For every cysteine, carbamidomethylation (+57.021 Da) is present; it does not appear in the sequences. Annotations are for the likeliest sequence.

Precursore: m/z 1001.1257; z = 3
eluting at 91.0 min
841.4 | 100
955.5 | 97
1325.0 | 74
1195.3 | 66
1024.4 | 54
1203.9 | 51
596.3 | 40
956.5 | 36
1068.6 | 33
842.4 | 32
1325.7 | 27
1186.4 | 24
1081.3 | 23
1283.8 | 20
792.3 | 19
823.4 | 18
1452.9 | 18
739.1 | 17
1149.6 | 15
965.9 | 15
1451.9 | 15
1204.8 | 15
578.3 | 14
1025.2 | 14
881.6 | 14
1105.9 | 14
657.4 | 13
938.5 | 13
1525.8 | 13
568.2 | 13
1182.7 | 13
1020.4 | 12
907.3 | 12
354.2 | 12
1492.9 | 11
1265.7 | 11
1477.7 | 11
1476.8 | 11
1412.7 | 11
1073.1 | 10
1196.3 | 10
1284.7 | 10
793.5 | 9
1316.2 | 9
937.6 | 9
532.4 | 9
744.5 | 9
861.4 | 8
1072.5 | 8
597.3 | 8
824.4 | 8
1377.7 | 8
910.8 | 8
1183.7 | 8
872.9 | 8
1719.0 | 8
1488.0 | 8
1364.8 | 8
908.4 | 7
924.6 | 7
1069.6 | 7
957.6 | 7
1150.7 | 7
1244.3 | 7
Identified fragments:
y3	354.2
y6	657.4
y7	744.5
y8	841.4
y9	955.5
y10	1068.6
y11	1182.7
y12	1283.8
y13	1412.7
y14	1525.8
y20(2+)	1105.9
y22(2+)	1203.9
b5	596.3
b7	792.3
b10	1149.6
b12	1377.7
b13	1476.8
b13(2+)	739.1
b15	1719.0
b16(2+)	910.8
b18(2+)	1024.4
b19(2+)	1081.3
b24(2+)	1325.0
y8-18	823.4
y9-18	937.6
y9-17	938.5
y23-18(2+)	1244.3
b5-18	578.3
b5 M+1	597.3
b7 M+1	793.5
y8-18 M+1	824.4
y8 M+1	842.4
y9 M+1	956.5
y10 M+1	1069.6
b10 M+1	1150.7
y11 M+1	1183.7
y12 M+1	1284.7
b13 M+1	1477.7
Match: FSDM(ox)VPVDLENNVLETNLNPSSDTPTH - firm, 98%
Modifications: oxidation on M4 | Chemical formula: C127H197N33O49S | Monoisotopic mass: 3000.3659 Da | Explained intensity: 70% | Cleavages seen: 14 of 26 | From protein: L-ribulose-5-phosphate 4-epimerase (araD, Q600L6) | Position in protein: 60-86 | Taxon: Mesomycoplasma hyopneumoniae | Peptide ends: one end was not made by the enzyme | Stretches of unproven order: F1-V5, P6-V7, D8-E10, S22-T24, P25-H27

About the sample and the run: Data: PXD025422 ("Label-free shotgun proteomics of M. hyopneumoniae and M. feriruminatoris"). Species listed for the study: Mesomycoplasma hyopneumoniae 232 and Mycoplasma feriruminatoris. Sample conditions: strain: 232; material: cells; medium: Hayflick medium without glucose with 0.5% sodium pyruvate; time: 48 h growth. The proteins underwent trypsin digestion. The mass spectrometer used was LTQ Orbitrap Velos, with CID as the fragmentation method. Fragment m/z values are accurate only to about 0.5.